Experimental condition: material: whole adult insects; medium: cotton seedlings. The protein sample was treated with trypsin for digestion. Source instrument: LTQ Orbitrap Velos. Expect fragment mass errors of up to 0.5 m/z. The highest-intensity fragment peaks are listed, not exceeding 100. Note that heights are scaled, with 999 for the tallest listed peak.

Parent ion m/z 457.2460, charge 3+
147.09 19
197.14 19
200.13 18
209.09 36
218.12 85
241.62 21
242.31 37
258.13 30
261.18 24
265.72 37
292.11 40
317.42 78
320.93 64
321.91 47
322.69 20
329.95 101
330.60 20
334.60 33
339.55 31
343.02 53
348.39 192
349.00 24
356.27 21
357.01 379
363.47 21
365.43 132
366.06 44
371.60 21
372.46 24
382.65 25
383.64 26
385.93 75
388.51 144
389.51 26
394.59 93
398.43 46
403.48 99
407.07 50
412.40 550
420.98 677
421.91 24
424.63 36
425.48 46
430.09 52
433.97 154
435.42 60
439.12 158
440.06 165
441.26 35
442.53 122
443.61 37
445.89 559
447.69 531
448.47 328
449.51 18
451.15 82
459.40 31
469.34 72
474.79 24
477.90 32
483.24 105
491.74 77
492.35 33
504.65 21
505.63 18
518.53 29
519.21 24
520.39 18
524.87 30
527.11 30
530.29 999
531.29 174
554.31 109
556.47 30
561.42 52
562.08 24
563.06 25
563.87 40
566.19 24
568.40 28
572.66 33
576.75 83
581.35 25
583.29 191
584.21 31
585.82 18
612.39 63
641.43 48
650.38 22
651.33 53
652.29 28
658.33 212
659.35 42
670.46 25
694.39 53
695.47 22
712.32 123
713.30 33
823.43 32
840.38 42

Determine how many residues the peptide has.
Residue count: 13.

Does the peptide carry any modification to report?
No.

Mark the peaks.
y1 147.09
y2-H2O 200.13
b2 209.09
y2 218.12
y7(2+) 329.95
b6(2+) 357.01
y8(2+) 394.59
b7(2+) 420.98
b8-H2O(2+) or b8-NH3(2+) 447.69
y6 530.29
y6 M+1 531.29
b11(2+) 576.75
b5 583.29
b5 M+1 584.21
y7 658.33
y7 M+1 659.35
b6 712.32
b6 M+1 713.30
b7 840.38

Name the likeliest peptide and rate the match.
AHLFNEQAAAVAK
Match confidence: high, 99%
Not ruled out: none found